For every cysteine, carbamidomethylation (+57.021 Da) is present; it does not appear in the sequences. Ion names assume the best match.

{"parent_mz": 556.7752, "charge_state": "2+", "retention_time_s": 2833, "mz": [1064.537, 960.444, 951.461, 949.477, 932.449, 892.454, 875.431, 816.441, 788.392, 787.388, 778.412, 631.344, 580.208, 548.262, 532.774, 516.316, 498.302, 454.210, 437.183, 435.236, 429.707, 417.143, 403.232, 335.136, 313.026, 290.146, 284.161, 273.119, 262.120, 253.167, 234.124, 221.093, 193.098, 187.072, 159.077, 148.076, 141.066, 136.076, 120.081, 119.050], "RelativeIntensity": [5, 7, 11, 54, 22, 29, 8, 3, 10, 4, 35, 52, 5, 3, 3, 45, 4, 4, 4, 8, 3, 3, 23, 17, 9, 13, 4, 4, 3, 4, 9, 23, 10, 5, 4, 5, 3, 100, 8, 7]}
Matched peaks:
ion	m/z
imm F	120.081
imm Y	136.076
a2	193.098
b2	221.093
internal NF-CO	234.124
internal NF	262.120
y2-NH3	273.119
y2	290.146
b3	335.136
y3	403.232
y4-H2O	498.302
y4	516.316
parent-NH3^2	548.262
b5-NH3	580.208
y5	631.344
y6	778.412
y7-NH3	875.431
y7	892.454
y8-NH3	932.449
y8	949.477
Putative peptide: YGNFDILRD
Chance of being right: 99%
Mods: none
Elemental formula: C50H73N13O16
Share of listed intensity explained: 82%
Bond coverage: 7 of 8
Source protein: Neprilysin (MME, P08473)
Residues: 104-112
Neutral mass: 1111.536 Da

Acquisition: Sample organism: Homo sapiens. These are HCD spectra.